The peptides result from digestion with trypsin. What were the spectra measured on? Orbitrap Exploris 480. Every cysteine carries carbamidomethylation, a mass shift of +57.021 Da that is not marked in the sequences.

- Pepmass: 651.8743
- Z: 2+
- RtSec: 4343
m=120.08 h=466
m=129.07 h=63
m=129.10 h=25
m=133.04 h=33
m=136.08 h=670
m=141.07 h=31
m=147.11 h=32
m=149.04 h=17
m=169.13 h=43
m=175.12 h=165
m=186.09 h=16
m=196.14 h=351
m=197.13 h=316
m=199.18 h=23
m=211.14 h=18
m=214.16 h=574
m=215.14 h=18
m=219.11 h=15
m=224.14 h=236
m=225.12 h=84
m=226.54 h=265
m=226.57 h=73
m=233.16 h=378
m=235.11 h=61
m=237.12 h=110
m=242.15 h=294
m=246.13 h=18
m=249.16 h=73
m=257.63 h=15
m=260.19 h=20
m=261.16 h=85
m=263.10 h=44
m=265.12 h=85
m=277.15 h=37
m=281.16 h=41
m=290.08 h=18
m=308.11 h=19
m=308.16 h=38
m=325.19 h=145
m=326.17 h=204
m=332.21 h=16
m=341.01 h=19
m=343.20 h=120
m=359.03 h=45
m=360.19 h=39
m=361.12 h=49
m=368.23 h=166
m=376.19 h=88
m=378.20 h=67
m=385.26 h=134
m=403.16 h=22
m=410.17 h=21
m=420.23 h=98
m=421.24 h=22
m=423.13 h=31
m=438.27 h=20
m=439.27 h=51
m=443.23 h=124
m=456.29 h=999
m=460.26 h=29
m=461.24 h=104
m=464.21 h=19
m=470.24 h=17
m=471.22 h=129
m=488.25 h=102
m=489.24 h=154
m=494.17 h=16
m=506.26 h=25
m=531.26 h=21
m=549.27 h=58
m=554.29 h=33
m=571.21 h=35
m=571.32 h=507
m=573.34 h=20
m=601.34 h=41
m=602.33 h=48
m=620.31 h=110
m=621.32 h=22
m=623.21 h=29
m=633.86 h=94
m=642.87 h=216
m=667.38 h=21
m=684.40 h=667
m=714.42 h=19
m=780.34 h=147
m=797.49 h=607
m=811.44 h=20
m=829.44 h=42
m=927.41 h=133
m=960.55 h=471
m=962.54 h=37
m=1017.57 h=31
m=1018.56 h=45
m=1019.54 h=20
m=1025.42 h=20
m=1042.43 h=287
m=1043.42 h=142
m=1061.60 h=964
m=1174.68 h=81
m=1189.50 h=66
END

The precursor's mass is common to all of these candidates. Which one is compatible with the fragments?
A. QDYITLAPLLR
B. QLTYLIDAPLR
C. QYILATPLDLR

Selected: B, QLTYLIDAPLR. Looking at matched b and y ions, we get 2 for A, 12 for B and 3 for C.

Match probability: 0.99
Assignments: {"175.12": "y1 +R", "385.26": "y3 +PL", "456.29": "y4 +A", "571.32": "y5 +D", "684.40": "y6 +I", "797.49": "y7 +L", "960.55": "y8 +Y", "1061.60": "y9 +T", "1174.68": "y10 +L", "242.15": "b2 +QL", "343.20": "b3 +T", "506.26": "b4 +Y", "368.23": "y3-17", "439.27": "y4-17", "554.29": "y5-17", "667.38": "y6-17", "224.14": "b2-18", "225.12": "b2-17", "325.19": "b3-18", "326.17": "b3-17", "488.25": "b4-18", "489.24": "b4-17", "601.34": "b5-18", "714.42": "b6-18", "829.44": "b7-18", "214.16": "a2", "642.87": "precursor-18^2", "211.14": "internal-PL", "237.12": "internal-TY-28", "249.16": "internal-YL-28", "265.12": "internal-TY", "277.15": "internal-YL", "360.19": "internal-LTY-18", "378.20": "internal-LTY", "136.08": "immonium Y"}
Another precursor seems to contribute: LFDFCAECLK [z=2] - y1 147.11, y2 260.19, b2 261.16, b3 376.19, y3 420.23, y4 549.27, y5 620.31, y6 780.34, y7 927.41, y8 1042.43, y9 1189.50